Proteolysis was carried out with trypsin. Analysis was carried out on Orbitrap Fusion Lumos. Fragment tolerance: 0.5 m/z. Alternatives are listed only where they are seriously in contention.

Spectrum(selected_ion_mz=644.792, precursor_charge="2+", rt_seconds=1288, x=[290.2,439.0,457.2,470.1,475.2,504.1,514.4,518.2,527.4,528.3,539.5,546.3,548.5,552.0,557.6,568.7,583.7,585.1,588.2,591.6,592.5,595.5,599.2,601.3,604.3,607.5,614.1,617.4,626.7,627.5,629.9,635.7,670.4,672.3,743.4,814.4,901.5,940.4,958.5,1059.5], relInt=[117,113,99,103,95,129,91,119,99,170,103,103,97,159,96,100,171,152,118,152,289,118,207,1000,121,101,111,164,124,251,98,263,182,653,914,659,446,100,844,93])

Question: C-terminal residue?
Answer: R = arginine.

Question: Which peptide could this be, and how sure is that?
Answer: GGDTGSAAAPVDDR
Confidence: 0.99

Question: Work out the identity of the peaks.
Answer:
290.2  y2
601.3  y5
672.3  y6
743.4  y7
814.4  y8
901.5  y9
958.5  y10
1059.5  y11
475.2  b6
546.3  b7
617.4  b8
457.2  b6-H2O
528.3  b7-H2O
599.2  b8-H2O
670.4  b9-H2O
635.7  precursor-H2O++

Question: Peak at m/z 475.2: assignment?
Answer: mz=475.2; ion=b6; description=the first 6 residues (GGDTGS), charge 1+

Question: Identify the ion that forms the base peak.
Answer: Ion: y5. m/z: 601.3. Corresponds to the last 5 residues (PVDDR), charge 1+.

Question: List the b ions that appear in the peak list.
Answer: b6, b7 and b8.